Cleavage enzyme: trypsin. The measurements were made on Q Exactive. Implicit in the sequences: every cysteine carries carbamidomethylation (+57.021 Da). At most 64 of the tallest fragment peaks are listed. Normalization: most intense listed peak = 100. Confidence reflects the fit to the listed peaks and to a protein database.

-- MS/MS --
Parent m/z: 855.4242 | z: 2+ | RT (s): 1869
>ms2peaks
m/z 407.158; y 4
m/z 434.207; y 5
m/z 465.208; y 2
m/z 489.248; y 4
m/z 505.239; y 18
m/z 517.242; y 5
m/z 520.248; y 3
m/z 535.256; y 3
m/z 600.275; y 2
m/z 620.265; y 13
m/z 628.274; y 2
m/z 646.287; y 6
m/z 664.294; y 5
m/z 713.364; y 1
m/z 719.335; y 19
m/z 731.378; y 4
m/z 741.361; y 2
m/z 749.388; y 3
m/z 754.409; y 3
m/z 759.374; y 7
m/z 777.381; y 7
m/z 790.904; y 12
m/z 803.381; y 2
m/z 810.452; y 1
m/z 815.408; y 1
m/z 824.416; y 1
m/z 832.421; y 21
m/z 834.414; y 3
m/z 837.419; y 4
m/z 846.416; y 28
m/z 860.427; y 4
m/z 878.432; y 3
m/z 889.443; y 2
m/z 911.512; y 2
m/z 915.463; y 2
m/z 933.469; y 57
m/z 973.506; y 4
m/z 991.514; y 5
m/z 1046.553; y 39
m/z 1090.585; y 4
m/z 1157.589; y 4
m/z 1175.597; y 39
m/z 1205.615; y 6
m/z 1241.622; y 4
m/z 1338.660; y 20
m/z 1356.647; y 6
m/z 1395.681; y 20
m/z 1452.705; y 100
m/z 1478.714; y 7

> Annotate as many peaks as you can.
y(5)	505.239
y(6) +D	620.265
y(7) +V	719.335
y(8) +I	832.421
y(9) +T	933.469
y(10) +I	1046.553
y(11) +E	1175.597
y(12) +Y	1338.660
y(13) +G	1395.681
y(14) +G	1452.705
y(15)^2 +K	790.904
b(5)	535.256
b(6) +E	664.294
b(7) +I	777.381
b(8) +T	878.432
b(9) +I	991.514
b(10) +V	1090.585
b(11) +D	1205.615
b(14) +ASN(deam)	1478.714
y(9)-H2O	915.463
y(11)-H2O	1157.589
b(5)-H2O	517.242
b(6)-H2O	646.287
b(7)-H2O	759.374
b(8)-H2O	860.427
b(9)-H2O	973.506
a(7)	749.388
parent-H2O^2	846.416
int. GGYE	407.158

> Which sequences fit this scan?
EKGGYEITIVDASN(deam)GR
Assignment confidence: 0.98
Lower-ranked matches: none

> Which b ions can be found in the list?
b5, b6, b7, b8, b9, b10, b11 and b14.

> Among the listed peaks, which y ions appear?
y5, y6, y7, y8, y9, y10, y11, y12, y13, y14 and y15.